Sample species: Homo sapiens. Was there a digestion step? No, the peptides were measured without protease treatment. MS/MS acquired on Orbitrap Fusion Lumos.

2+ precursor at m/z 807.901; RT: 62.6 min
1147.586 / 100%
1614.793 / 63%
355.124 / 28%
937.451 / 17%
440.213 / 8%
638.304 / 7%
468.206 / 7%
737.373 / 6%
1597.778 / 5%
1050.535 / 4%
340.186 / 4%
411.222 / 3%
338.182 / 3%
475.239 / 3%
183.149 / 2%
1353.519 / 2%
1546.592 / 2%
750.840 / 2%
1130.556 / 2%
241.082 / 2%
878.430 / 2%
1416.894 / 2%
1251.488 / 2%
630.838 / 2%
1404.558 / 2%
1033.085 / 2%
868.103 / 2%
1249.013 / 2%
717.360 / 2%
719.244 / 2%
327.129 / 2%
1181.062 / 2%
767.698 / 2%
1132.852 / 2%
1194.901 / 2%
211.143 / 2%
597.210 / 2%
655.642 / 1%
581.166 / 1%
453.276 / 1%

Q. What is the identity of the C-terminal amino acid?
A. Tyrosine, written Y.

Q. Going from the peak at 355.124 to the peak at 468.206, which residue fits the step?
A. The residue mass of leucine or isoleucine (L/I) is 113.084, which matches the gap of 113.082.

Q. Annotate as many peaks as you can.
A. 338.182 (y2 +RY); 475.239 (y3 +H); 638.304 (y4 +Y); 737.373 (y5 +V); 937.451 (y7 +EA); 1050.535 (y8 +I); 1147.586 (y9 +P); 630.838 (y10(2+) +L); 241.082 (b2 +(pyro)-QE); 355.124 (b3 +N); 468.206 (b4 +L); 878.430 (b8); 717.360 (b12(2+)); 1130.556 (y9-17); 327.129 (a3); 440.213 (a4); 1614.793 (p); 183.149 (LP-28 internal); 211.143 (LP internal); 340.186 (PIE internal); 411.222 (PIEA internal)

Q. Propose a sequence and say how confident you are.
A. (pyro)-QENLPIEAVYHRY (confidence 99%)

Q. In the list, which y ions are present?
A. y2, y3, y4, y5, y7, y8, y9 and y10.

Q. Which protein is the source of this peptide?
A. HAUS augmin-like complex subunit 2 (HAUS2, Q9NVX0), residues 119 to 131.